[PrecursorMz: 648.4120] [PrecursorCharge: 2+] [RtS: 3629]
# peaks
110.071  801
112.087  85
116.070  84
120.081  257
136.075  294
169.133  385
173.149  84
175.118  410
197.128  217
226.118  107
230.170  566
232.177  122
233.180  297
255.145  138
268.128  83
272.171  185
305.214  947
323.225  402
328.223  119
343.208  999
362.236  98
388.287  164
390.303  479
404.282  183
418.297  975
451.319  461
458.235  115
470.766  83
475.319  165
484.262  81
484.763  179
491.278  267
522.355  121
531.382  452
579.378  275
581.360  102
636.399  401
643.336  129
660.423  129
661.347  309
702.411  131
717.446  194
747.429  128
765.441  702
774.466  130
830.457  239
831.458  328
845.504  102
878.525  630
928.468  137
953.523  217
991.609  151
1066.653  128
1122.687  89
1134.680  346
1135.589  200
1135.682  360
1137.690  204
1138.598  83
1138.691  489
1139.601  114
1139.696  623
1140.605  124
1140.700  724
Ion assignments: 305.21 tag ion, 390.30 a1, 418.30 b1, 451.32 y1, 522.36 y2, 531.38 b2, 579.38 y3, 636.40 y4, 660.42 b3, 717.45 b4, 765.44 y5, 774.47 b5, 845.50 b6, 878.53 y6
Peptide candidates:
- [+304.2071]-ILQ[+0.9840]GGAK[+304.2071] [99%]
Chemical formula: C46[13C]14H104N10[15N]4O16
Mass error: -0.9 ppm
Share of listed intensity explained: 33%
Backbone bonds with an ion: 6 of 6
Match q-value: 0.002
Protein's organism: Homo sapiens
Observed mass: 1294.809 Da

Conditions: Sample source (organism): Homo sapiens. The protease used was trypsin. Acquisition: HCD on Orbitrap Exploris 480.